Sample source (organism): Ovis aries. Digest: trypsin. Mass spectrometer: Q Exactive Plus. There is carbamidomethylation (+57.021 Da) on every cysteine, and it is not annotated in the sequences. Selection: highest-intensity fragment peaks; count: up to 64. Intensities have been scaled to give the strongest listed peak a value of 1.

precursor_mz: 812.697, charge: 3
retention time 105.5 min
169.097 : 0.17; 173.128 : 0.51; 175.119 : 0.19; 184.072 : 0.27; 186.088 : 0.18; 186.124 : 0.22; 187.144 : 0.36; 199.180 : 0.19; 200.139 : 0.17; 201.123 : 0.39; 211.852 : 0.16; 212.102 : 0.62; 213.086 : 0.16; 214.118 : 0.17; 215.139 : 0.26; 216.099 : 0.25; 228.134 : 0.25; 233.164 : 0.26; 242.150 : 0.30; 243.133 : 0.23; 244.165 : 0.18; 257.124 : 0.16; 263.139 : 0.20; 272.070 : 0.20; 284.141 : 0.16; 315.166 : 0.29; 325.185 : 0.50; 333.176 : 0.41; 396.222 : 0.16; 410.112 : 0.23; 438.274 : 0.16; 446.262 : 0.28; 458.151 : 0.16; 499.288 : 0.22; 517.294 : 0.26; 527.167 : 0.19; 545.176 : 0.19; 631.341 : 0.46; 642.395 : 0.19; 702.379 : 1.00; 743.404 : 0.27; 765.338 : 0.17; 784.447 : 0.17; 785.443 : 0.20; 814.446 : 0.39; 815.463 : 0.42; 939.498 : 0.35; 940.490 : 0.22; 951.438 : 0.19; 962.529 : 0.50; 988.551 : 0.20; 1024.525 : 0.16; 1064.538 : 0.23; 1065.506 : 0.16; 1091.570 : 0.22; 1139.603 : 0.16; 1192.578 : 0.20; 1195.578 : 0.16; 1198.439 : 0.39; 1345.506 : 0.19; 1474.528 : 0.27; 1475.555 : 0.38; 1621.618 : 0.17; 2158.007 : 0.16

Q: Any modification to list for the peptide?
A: Yes. The peptide carries the following: cyclisation to pyroglutamate on the N-terminus.

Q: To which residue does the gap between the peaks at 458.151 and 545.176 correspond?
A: The residue matching the gap of 87.025 is serine (S), residue mass 87.032.

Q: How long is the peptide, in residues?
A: Residue count: 20.

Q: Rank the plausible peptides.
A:
  [Gln->pyro-Glu]-QCWSLEHCNFEFIANALGEK 0.99

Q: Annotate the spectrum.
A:
  702.379 y(7)
  962.529 y(9)
  631.341 y(6)
  815.463 y(8)
  333.176 y(3)
  1198.439 b(9)
  242.150 int(ALG)
  315.166 y(3)-H2O
  446.262 y(4)
  517.294 y(5)
  1091.570 y(10)
  499.288 y(5)-H2O
  272.070 b(2)
  527.167 b(4)-H2O
  545.176 b(4)
  1345.506 b(10)
  1621.618 b(12)
  257.124 int(ANA)
  458.151 b(3)

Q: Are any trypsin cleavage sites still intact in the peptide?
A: No missed sites.

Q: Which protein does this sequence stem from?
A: CD59 glycoprotein (JEQ12_006443, A0A6P3YM37), residues 63 to 82 (not unique: other genes encoding it, 1).